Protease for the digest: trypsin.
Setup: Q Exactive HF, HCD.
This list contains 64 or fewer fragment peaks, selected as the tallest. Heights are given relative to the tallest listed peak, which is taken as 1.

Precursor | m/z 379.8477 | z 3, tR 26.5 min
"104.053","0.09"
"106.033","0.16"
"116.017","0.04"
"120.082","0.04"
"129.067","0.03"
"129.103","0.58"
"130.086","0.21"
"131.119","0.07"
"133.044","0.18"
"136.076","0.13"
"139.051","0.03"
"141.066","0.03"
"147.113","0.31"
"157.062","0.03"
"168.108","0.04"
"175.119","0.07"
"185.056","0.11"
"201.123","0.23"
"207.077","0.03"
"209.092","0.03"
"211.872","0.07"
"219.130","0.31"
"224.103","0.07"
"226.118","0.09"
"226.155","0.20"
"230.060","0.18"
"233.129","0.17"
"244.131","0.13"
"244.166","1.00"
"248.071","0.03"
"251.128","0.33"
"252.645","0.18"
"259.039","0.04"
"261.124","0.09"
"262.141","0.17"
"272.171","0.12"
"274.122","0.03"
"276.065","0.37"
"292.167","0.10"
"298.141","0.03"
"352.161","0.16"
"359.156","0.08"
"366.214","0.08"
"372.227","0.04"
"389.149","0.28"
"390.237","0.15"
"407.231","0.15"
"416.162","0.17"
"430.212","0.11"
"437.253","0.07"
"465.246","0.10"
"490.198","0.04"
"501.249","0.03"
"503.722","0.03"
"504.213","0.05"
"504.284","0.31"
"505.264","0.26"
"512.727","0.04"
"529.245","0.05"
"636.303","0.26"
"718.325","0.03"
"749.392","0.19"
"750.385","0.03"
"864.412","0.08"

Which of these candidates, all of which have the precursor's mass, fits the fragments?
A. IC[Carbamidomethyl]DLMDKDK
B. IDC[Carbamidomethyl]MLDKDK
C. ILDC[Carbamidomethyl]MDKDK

A - IC[Carbamidomethyl]DLMDKDK. Matched b and y fragment ions: 10 for A, 7 for B and 6 for C.

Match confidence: very high
Peak identities: 147.113 y1; 262.141 y2; 390.237 y3; 505.264 y4; 636.303 y5; 749.392 y6; 864.412 y7; 512.727 y8^2+; 274.122 b2; 389.149 b3; 129.103 y1-18; 130.086 y1-17; 244.131 y2-18; 372.227 y3-18; 503.722 y8-18^2+; 504.213 y8-17^2+; 359.156 internal DKD; 490.198 internal MDKD; 104.053 imm M; 133.044 imm C(cam)